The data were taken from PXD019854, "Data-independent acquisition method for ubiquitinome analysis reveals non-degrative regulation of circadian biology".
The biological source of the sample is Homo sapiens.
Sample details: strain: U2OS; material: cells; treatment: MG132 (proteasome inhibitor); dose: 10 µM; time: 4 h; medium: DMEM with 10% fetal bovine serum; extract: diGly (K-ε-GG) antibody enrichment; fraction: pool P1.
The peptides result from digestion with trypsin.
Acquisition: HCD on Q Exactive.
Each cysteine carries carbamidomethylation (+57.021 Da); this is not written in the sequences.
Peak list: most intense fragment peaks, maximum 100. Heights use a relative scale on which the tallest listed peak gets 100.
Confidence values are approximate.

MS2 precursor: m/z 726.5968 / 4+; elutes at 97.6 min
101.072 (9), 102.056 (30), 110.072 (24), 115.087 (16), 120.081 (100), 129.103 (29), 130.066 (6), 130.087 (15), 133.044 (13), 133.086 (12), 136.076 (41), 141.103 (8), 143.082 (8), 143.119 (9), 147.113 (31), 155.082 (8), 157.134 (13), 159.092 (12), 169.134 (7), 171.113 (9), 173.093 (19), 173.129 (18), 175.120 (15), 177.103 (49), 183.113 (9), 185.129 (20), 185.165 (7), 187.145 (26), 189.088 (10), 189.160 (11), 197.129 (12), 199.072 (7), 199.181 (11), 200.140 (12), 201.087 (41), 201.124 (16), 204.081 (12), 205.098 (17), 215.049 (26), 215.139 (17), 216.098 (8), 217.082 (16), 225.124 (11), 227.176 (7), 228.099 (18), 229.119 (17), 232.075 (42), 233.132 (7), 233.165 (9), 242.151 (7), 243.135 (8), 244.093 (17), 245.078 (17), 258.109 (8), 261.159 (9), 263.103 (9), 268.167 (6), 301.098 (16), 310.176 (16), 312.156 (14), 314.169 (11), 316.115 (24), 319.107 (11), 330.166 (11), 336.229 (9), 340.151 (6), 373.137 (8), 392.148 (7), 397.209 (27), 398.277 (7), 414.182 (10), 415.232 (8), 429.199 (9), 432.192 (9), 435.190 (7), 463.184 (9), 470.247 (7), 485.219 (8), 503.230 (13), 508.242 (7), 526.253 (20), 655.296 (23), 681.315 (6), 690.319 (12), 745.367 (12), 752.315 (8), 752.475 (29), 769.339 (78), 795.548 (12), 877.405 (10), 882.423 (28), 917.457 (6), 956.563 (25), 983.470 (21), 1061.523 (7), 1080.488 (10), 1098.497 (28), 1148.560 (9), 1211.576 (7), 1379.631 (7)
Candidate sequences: {"ACSLAK(+114.04)TAFDEAIAELDTLNEESYK": 0.99}
PTMs: a diglycine remnant of ubiquitin on K6 | Chemical formula: C124H195N31O47S | Calculated monoisotopic mass: 2902.3542 Da | Share of listed intensity explained: 50% | From protein: 14-3-3 protein beta/alpha (YWHAB, P31946) | Protein positions: 190-214 | Taxon: Homo sapiens | Stretches of unproven order: A1-C2, T7-A8, F9-A12, I13-E15
Annotation:
E immonium: 102.056
F immonium: 120.081
y1-18: 129.103
y1-17: 130.087
C(cam) immonium: 133.044
Y immonium: 136.076
y1: 147.113
a2: 204.081
b2: 232.075
b3-18: 301.098
y2: 310.176
LDT-18 internal: 312.156
DEA internal: 316.115
b3: 319.107
LDT internal: 330.166
NEE internal: 373.137
FDE internal: 392.148
y3: 397.209
b4-18: 414.182
AK(+114.04)T internal: 415.232
DEAI internal: 429.199
b4: 432.192
TAFD internal: 435.190
AFDE internal: 463.184
b5-18: 485.219
b5: 503.230
y4-18: 508.242
y4: 526.253
y5: 655.296
b12-18^2: 681.315
b12^2: 690.319
b6: 745.367
y6-17: 752.315
y6: 769.339
y7: 882.423
b8: 917.457
y8: 983.470
y9-18: 1080.488
y9: 1098.497
y10: 1211.576
b12: 1379.631